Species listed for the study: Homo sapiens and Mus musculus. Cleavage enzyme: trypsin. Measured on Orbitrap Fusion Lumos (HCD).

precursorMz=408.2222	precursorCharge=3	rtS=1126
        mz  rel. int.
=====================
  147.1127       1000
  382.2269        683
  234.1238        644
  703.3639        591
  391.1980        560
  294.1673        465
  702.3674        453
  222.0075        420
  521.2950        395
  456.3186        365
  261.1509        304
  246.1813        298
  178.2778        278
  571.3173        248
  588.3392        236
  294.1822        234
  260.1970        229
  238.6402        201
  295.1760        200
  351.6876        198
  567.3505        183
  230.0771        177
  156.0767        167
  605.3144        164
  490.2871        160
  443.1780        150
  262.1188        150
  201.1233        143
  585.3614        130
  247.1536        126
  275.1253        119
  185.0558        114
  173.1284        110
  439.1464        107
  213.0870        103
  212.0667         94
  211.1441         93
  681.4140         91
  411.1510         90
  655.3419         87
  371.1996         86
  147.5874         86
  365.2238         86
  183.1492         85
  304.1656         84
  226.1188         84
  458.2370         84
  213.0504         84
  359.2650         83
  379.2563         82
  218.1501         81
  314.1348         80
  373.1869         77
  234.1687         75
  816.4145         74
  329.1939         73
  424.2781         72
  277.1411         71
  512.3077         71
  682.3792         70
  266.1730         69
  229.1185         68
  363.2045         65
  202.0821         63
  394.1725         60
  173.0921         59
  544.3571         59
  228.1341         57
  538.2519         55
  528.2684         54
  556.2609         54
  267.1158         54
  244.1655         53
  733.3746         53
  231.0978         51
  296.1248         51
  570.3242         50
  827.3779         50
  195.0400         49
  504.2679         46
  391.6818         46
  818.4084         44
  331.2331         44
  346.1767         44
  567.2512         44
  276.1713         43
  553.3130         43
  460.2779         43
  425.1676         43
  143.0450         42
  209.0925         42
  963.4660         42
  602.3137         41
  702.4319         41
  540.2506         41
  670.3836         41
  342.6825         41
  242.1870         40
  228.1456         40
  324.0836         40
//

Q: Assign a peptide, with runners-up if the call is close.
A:
1. RHLNPDTELK (99%)

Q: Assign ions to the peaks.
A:
  147.1127 y1+ +K
  260.1970 y2+ +L
  490.2871 y4+ +TE
  605.3144 y5+ +D
  702.3674 y6+ +P
  351.6876 y6++
  816.4145 y7+ +N
  294.1673 b2+ +RH
  147.5874 b2++
  521.2950 b4+ +LN
  261.1509 b4++
  733.3746 b6+ +PD
  963.4660 b8+ +TE
  242.1870 y2-H2O+
  342.6825 y6-H2O++
  277.1411 b2-NH3+
  504.2679 b4-NH3+
  266.1730 a2+
  379.2563 a3+
  296.1248 internal PDT-H2O
  314.1348 internal PDT
  443.1780 internal PDTE
  556.2609 internal PDTEL

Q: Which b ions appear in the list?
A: b2, b4, b6 and b8.

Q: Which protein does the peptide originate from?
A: Ribosome quality control complex subunit TCF25 (TCF25, Q9BQ70, Homo sapiens), residues 183 to 192 (not unique: other genes encoding it, 1).